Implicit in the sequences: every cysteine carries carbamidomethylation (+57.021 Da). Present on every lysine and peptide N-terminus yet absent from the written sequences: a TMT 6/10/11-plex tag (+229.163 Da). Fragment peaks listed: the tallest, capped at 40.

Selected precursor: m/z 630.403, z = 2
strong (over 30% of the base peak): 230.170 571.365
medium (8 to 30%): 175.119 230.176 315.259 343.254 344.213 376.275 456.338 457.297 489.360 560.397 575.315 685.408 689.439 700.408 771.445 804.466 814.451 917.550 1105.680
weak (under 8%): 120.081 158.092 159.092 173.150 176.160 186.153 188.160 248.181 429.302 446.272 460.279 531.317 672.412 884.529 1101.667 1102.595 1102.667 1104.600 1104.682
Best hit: LLDEALK
Estimated probability: 0.95
Mods: only the fixed ones; Share of listed intensity explained: 61%; Bonds covered: 6 of 6; Measured neutral mass: 1258.791 Da; Stretches of unproven order: none
Ions assigned: {"whole tag": 230.170, "a1": 315.259, "b1": 343.254, "y1": 376.275, "b2": 456.338, "y2": 489.360, "y3": 560.397, "b3": 571.365, "y4-NH3": 672.412, "y4": 689.439, "b4": 700.408, "b5": 771.445, "y5": 804.466, "b6": 884.529, "y6": 917.550}

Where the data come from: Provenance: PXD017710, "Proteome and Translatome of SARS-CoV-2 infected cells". The sample was prepared from Homo sapiens. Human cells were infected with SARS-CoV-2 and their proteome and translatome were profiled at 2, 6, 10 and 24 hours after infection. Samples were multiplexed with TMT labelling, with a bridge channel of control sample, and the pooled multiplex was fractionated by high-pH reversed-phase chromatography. Methanol/chloroform precipitation, urea lysis, LysC/trypsin digestion, C18 SepPak desalting, TMT labelling, pooling, high-pH reversed-phase fractionation (8 fractions); Q Exactive HF. The sample: run type: fraction series; material: cells; fraction: 4. Digestion protease: trypsin. The mass spectrometer used was Q Exactive HF, with HCD as the fragmentation method.